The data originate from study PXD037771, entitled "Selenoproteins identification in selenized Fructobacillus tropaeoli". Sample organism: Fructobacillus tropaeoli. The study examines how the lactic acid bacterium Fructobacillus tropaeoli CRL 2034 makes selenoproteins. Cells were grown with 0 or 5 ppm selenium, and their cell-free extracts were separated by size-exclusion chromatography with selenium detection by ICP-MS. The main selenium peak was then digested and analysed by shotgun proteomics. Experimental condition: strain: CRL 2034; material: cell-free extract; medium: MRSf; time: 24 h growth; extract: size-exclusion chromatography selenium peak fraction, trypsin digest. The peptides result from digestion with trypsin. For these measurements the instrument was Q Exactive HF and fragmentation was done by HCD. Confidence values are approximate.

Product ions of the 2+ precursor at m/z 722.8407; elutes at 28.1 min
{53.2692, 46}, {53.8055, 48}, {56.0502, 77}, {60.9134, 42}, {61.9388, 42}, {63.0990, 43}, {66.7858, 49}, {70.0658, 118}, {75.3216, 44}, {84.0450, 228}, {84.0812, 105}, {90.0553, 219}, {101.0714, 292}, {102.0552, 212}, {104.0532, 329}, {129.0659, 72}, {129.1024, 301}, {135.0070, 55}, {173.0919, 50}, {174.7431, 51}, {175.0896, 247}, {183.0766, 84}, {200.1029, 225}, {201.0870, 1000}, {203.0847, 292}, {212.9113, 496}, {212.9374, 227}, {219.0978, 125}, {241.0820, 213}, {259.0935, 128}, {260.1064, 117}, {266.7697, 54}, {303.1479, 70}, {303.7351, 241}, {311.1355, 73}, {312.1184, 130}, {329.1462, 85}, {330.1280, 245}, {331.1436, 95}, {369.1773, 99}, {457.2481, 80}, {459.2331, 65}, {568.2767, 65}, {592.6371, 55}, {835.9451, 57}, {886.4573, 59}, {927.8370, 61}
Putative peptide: MAGAKPAAEAQAEEA 90%
PTMs: none
Molecular formula: C59H97N17O23S
Share of listed intensity explained: 65%
Cleavages seen: 5 of 14
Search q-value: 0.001
Source protein: Large ribosomal subunit protein uL3 (rplC, A0A3F3H460)
Species: Fructobacillus tropaeoli
Residues the ladder does not order: M1-A2, K5-E13
Fragment annotation: immonium P = 70.0658, immonium E-H2O = 84.0450, immonium K-NH3 = 84.0812, y1 = 90.0553, immonium Q = 101.0714, immonium E = 102.0552, immonium M = 104.0532, AG internal = 129.0659, a2 = 175.0896, AQ internal = 200.1029, y2-H2O = 201.0870, b2 = 203.0847, y2 = 219.0978, EE-H2O internal = 241.0820, EE internal = 259.0935, b3 = 260.1064, a4 = 303.1479, EAQ-H2O internal = 311.1355, EAQ internal = 329.1462, y3-H2O = 330.1280, b4 = 331.1436, PAAE internal = 369.1773, PAAEAQ internal = 568.2767